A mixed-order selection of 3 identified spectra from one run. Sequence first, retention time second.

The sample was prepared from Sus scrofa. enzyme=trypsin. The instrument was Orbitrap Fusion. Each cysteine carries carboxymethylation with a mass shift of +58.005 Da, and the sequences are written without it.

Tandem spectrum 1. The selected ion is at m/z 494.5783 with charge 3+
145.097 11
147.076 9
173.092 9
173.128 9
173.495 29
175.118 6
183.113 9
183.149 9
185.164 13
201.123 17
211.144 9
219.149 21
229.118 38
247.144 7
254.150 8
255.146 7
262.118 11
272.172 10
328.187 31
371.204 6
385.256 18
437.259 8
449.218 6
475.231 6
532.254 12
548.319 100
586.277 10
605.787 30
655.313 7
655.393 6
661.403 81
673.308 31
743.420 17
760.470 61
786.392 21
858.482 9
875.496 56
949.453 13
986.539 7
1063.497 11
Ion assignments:
a2: 145.097
b2: 173.092
y1: 175.118
b3-H2O: 254.150
y3: 449.218
y7++: 475.231
y8++: 532.254
y4: 586.277
y9++: 605.787
y5: 673.308
y6: 786.392
y7: 949.453
y8: 1063.497
What it could be:
1) ATVFNYLSHCIR 99%
Apparently also in the isolation window: IDVLYLPR (2+, m/z 494.79): b2 229.118, y2 272.172, b3 328.187, y3 385.256, y4 548.319, y5 661.403, y6 760.470, y7 875.496
Elution time: 78.2 minutes

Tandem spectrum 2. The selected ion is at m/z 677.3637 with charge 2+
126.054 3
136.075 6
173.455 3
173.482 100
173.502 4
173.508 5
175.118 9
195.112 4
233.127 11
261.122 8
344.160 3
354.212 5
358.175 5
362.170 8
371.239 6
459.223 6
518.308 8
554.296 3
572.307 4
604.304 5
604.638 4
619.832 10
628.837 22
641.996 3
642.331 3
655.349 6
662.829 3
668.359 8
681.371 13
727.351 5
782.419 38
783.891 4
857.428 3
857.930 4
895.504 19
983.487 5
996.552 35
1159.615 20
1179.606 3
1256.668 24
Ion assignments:
imm(Y): 136.075
y1: 175.118
b2: 195.112
internal-PY-CO: 233.127
internal-PY: 261.122
internal-PYT-H2O: 344.160
y3-NH3: 354.212
b3: 358.175
internal-PYT: 362.170
y3: 371.239
b4: 459.223
y4: 518.308
b5-H2O: 554.296
b5: 572.307
y10-H2O++: 619.832
y10++: 628.837
b6-H2O: 655.349
precursor-H2O++: 668.359
y5: 681.371
y6: 782.419
y7: 895.504
b8: 983.487
y8: 996.552
y9: 1159.615
b10: 1179.606
y10: 1256.668
What it could be:
1) PPYTITYFPVR 99%
Elution time: 84.2 minutes

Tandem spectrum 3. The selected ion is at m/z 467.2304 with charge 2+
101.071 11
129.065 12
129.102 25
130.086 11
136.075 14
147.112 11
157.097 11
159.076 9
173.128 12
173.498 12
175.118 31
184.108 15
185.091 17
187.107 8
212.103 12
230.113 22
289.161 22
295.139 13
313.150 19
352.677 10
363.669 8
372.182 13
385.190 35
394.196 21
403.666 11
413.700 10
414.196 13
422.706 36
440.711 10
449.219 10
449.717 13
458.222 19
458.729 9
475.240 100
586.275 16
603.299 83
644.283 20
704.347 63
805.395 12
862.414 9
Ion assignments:
a2: 101.071
b2: 129.065
internal-GT: 159.076
y1: 175.118
b3-H2O: 212.103
b3: 230.113
y2: 289.161
b4-H2O: 313.150
y5++: 352.677
y6-H2O++: 394.196
y7-H2O++: 422.706
precursor-H2O++: 458.222
y3: 475.240
y4-NH3: 586.275
y4: 603.299
y5: 704.347
y6: 805.395
y7: 862.414
What it could be:
1) AGTTQWNR 99%
Elution time: 18.1 minutes